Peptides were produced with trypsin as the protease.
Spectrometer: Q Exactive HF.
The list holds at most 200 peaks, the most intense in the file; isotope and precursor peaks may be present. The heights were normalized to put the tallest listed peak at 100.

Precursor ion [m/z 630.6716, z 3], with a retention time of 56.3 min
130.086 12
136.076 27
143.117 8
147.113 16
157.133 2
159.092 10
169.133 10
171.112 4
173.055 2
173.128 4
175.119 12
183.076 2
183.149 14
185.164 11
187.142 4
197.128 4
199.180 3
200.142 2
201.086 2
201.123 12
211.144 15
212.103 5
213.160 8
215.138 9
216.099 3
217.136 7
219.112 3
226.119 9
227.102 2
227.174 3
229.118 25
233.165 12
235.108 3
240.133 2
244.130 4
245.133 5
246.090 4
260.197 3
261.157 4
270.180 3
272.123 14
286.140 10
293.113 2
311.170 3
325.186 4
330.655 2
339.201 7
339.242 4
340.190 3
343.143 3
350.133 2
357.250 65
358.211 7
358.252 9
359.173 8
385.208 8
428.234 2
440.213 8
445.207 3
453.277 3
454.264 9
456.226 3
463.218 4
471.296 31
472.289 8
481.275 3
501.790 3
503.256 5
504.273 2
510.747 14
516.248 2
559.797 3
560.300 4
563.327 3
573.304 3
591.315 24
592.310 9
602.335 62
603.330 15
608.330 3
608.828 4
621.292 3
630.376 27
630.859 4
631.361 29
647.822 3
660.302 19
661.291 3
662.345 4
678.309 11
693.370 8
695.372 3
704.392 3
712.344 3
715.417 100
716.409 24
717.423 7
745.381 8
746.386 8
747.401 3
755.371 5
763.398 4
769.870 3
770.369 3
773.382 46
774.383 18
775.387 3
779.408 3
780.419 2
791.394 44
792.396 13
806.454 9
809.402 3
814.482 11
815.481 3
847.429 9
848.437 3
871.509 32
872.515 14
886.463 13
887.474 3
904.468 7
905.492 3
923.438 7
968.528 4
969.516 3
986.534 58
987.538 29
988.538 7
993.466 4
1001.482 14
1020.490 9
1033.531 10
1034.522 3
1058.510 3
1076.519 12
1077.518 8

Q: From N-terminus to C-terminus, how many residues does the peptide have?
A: 17 residues.

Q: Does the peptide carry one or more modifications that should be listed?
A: The answer is no.

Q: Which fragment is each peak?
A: y1 at 147.113 | y2 at 260.197 | y3 at 357.250 | y4 at 471.296 | y5 at 602.335 | y6 at 715.417 | y6++ at 358.211 | y7 at 814.482 | y8 at 871.509 | y9 at 986.534 | b2 at 201.086 | b5 at 621.292 | b6 at 678.309 | b7 at 791.394 | b8 at 904.468 | b10 at 1076.519 | y1-NH3 at 130.086 | y4-NH3 at 454.264 | y9-H2O at 968.528 | y9-NH3 at 969.516 | b2-H2O at 183.076 | b3-H2O at 311.170 | b4-H2O at 440.213 | b6-H2O at 660.302 | b6-NH3 at 661.291 | b6-H2O++ at 330.655 | b7-H2O at 773.382 | b8-H2O at 886.463 | b9-H2O at 1001.482 | b10-H2O at 1058.510 | a7 at 763.398 | internal GL-CO at 143.117 | internal GL at 171.112 | internal DG at 173.055 | internal PL-CO at 183.149 | internal VI-CO at 185.164 | internal LI-CO at 199.180 | internal ID-CO at 201.123 | internal PL at 211.144 | internal NP at 212.103 | internal VI at 213.160 | internal IM-CO at 217.136 | internal LI at 227.174 | internal ID at 229.118 | internal IM at 245.133 | internal MN at 246.090 | internal GVI at 270.180 | internal DGV at 272.123 | internal IDG at 286.140 | internal EY at 293.113 | internal NPL at 325.186 | internal MNP at 343.143 | internal EYG at 350.133 | internal IMN at 359.173 | internal IDGV at 385.208 | internal IMNP at 456.226 | internal EYGL at 463.218 | immonium Y at 136.076 | y3 isotope at 358.252 | b7-H2O isotope at 774.383 | b7-H2O 2nd isotope at 775.387 | b7 isotope at 792.396 | y7 isotope at 815.481 | y8 isotope at 872.515 | b8-H2O isotope at 887.474 | y9 isotope at 987.538 | y9 2nd isotope at 988.538 | b10 isotope at 1077.518

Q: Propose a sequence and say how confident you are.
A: {"EAKEYGLIDGVIMNPLK": "99%"}

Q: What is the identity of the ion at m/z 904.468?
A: What appears at m/z 904.468 is b8, namely the first 8 residues (EAKEYGLI), charge 1+.